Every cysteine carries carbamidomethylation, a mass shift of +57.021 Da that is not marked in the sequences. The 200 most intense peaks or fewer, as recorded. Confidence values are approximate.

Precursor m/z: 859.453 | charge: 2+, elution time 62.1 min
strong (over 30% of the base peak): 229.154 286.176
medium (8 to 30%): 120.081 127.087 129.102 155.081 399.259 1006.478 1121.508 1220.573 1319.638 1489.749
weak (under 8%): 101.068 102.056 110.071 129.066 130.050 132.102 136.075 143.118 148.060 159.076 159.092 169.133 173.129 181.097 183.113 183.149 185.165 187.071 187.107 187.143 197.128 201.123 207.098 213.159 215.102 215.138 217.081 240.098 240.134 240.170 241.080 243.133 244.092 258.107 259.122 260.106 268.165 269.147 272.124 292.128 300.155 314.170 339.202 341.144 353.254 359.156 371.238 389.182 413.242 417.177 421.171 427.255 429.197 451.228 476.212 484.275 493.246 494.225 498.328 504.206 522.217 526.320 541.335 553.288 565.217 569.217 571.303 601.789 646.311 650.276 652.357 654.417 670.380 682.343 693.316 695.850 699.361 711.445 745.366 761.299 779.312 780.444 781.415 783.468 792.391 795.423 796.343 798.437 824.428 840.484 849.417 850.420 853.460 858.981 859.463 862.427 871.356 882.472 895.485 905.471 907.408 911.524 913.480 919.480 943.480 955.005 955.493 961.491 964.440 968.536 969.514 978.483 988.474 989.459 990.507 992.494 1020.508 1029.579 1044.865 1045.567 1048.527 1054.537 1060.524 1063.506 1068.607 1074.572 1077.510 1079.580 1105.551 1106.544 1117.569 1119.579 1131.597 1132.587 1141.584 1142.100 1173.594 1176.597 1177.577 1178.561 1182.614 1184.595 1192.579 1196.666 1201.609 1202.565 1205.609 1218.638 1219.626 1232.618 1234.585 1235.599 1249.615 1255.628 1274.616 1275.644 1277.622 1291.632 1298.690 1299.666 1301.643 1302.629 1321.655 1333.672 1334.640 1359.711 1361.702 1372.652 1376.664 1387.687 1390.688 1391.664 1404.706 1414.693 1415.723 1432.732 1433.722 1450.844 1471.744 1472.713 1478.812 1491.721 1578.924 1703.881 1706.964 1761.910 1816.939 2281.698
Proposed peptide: DVGSYQEKVDVVLGPI (secure)
PTMs: none
Backbone bonds with an ion: 14 of 15
Taxon: Mus musculus
Neutral mass: 1716.891 Da
Peak assignments: 102.056 is Imm-E | 127.087 is int. GP-CO | 132.102 is y1 | 136.075 is Imm-Y | 155.081 is int. GP | 185.165 is int. VL-CO | 187.107 is a2 | 213.159 is int. VL | 215.102 is b2 | 229.154 is y2 | 240.098 is int. QE-H2O | 258.107 is int. QE | 268.165 is y3-H2O | 272.124 is b3 | 286.176 is y3 | 292.128 is int. YQ | 314.170 is int. VDV | 341.144 is b4-H2O | 359.156 is b4 | 399.259 is y4 | 421.171 is int. YQE | 427.255 is int. DVVL | 494.225 is a5 | 498.328 is y5 | 504.206 is b5-H2O | 522.217 is b5 | 601.789 is b11-H2O^2+ | 650.276 is b6 | 779.312 is b7 | 907.408 is b8 | 978.483 is a9 | 988.474 is b9-H2O | 989.459 is b9-NH3 | 1006.478 is b9 | 1121.508 is b10 | 1192.579 is a11 | 1202.565 is b11-H2O | 1220.573 is b11 | 1301.643 is b12-H2O | 1302.629 is b12-NH3 | 1319.638 is b12 | 1432.732 is b13 | 1471.744 is b14-H2O | 1472.713 is b14-NH3 | 1489.749 is b14

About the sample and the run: The material is from Mus musculus. These are peptides measured without any protease digest. Spectra from Q Exactive.